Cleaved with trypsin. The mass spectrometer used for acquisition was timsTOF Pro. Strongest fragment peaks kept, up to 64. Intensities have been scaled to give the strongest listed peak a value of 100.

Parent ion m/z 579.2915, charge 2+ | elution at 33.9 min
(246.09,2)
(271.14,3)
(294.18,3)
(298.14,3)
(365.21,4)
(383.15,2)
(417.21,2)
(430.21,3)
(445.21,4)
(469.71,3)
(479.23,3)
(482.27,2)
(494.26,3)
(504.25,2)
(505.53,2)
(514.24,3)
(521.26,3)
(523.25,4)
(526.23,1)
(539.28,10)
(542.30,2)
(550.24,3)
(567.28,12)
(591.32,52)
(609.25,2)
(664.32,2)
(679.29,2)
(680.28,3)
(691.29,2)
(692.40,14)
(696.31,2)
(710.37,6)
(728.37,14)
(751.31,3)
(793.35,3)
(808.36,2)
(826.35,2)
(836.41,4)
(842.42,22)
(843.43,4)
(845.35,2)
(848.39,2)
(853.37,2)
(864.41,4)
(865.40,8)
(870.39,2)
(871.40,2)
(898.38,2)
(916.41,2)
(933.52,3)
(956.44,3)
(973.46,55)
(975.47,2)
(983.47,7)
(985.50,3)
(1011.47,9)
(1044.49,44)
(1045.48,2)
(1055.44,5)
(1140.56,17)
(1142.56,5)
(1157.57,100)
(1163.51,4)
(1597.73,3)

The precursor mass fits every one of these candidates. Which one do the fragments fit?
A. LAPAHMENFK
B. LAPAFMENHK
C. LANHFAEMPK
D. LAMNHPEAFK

LAMNHPEAFK, listed as D.

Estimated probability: 0.99
Annotated peaks:
294.18	y2
365.21	y3
494.26	y4
591.32	y5
728.37	y6
842.42	y7
973.46	y8
1044.49	y9
430.21	b4
567.28	b5
664.32	b6
793.35	b7
864.41	b8
1011.47	b9
710.37	y6-H2O
956.44	y8-NH3
514.24	y9-NH3++
550.24	b5-NH3
539.28	a5
836.41	a8
1157.57	precursor
246.09	internal MN
383.15	internal MNH
445.21	internal PEAF